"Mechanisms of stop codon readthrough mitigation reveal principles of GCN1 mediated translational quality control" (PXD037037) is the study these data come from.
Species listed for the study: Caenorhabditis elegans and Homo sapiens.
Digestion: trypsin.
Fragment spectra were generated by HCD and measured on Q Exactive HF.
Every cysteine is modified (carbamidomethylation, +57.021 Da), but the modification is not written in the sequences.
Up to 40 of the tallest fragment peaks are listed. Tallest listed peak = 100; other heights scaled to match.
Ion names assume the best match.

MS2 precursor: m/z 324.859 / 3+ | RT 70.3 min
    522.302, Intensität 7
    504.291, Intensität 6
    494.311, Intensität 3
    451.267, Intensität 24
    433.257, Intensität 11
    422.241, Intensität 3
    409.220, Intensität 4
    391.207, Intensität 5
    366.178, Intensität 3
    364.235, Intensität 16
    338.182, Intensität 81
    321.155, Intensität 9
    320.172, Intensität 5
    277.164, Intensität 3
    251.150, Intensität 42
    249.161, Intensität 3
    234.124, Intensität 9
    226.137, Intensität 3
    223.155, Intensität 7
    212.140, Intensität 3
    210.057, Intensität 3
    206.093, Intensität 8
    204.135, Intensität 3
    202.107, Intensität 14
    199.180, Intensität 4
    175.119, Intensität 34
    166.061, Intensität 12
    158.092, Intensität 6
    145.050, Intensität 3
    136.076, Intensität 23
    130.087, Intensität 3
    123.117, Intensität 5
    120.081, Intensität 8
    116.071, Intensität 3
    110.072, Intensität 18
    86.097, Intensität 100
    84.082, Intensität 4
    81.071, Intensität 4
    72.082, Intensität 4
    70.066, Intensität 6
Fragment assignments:
175.119 y1
338.182 y2
251.150 b2
364.235 b3
451.267 b4
226.137 b4++
522.302 b5
158.092 y1-NH3
320.172 y2-H2O
321.155 y2-NH3
433.257 b4-H2O
504.291 b5-H2O
223.155 a2
494.311 a5
409.220 int HLSA
86.097 imm(L/I)
110.072 imm(H)
136.076 imm(Y)
Putative peptide: IHLSALYR
Match confidence: 99%
Alternative assignments: nothing close
Formula: C45H73N13O11 | Explained intensity: 78% | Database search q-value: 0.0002 | Protein: Vitellogenin-6 (vit-6, P18948) | Position in protein: 1465-1472 | Measured neutral mass: 971.555 Da | Stretches of unproven order: I1-H2